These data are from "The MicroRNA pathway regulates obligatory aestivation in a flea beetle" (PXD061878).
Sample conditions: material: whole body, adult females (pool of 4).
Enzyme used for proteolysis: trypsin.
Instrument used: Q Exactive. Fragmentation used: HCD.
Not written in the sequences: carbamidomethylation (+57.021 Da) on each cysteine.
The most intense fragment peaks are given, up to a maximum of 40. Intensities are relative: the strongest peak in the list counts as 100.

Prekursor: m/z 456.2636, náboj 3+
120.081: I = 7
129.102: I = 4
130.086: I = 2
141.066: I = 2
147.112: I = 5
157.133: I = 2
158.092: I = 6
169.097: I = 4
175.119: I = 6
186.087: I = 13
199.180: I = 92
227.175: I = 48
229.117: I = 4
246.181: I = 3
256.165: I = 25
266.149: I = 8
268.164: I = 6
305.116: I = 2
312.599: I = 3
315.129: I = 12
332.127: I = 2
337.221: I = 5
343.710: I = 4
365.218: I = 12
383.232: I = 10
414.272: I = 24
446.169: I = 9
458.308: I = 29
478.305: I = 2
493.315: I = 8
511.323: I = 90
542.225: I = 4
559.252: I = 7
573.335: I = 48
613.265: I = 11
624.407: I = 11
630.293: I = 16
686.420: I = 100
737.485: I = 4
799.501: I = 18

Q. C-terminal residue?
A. Lysine, K.

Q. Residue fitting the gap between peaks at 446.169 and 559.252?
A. Observed difference: 113.083. Matching residue: leucine or isoleucine (L/I). Residue mass: 113.084.

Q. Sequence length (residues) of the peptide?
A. The peptide has 13 residues.

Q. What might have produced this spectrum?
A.
#1 NAEMLALLPPAVK (confidence 0.99)

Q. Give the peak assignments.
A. 129.102 [y1-H2O]; 130.086 [y1-NH3]; 147.112 [y1]; 158.092 [a2]; 186.087 [b2]; 246.181 [y2]; 256.165 [y5^2]; 266.149 [internal-PPA]; 268.164 [internal-PAV]; 315.129 [b3]; 332.127 [internal-AEM]; 365.218 [internal-PPAV]; 414.272 [y4]; 446.169 [b4]; 511.323 [y5]; 542.225 [b5-NH3]; 559.252 [b5]; 613.265 [b6-NH3]; 624.407 [y6]; 630.293 [b6]; 737.485 [y7]